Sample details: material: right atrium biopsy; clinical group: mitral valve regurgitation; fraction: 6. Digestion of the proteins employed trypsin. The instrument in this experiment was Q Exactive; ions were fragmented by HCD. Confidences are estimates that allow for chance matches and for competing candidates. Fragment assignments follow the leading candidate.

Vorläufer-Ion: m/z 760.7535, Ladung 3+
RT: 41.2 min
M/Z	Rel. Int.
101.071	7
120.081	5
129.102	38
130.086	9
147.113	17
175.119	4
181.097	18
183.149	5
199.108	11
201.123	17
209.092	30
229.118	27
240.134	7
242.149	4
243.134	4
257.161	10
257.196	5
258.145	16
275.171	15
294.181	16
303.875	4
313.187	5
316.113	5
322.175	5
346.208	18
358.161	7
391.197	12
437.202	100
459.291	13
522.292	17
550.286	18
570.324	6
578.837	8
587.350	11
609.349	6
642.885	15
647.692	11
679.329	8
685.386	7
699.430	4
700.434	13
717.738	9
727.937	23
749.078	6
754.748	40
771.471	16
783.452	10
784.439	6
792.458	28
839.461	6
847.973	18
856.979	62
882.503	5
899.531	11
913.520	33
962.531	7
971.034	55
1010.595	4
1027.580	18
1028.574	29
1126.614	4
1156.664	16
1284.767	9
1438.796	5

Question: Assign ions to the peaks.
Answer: y_1 +K (147.113) | y_2 +Q (275.171) | y_3 +A (346.208) | y_4 +L (459.291) | y_5 +Q (587.350) | y_5 2+ (294.181) | y_6 +L (700.434) | y_7 +A (771.471) | y_8 +Q (899.531) | y_9 +E (1028.574) | y_10 +K (1156.664) | y_10 2+ (578.837) | y_11 +K (1284.767) | y_11 2+ (642.885) | y_12 2+ +I (699.430) | y_13 2+ +G (727.937) | y_14 2+ +E (792.458) | y_15 2+ +E (856.979) | y_16 2+ +I (913.520) | y_17 2+ +D (971.034) | y_17 3+ (647.692) | y_18 2+ +I (1027.580) | y_18 3+ (685.386) | y_19 3+ +P (717.738) | y_1-H2O (129.102) | y_1-NH3 (130.086) | y_2-H2O (257.161) | y_2-NH3 (258.145) | y_5-NH3 (570.324) | y_8-NH3 (882.503) | y_14-H2O 2+ (783.452) | y_15-H2O 2+ (847.973) | b_2-H2O (209.092) | b_3-H2O (322.175) | b_4-H2O (437.202) | b_5-H2O (550.286) | b_6-H2O (679.329) | a_2 (199.108) | parent-H2O 3+ (754.748) | int(ID-CO) (201.123) | int(ID) (229.118) | int(LQ) (242.149) | int(IE) (243.134) | int(KK) (257.196) | int(QAL) (313.187) | int(EEG) (316.113) | int(DIE) (358.161) | imm Q (101.071)

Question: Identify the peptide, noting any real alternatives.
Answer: EPIDIEEGIKKEQALQLAQK
Confidence: almost certain, 99%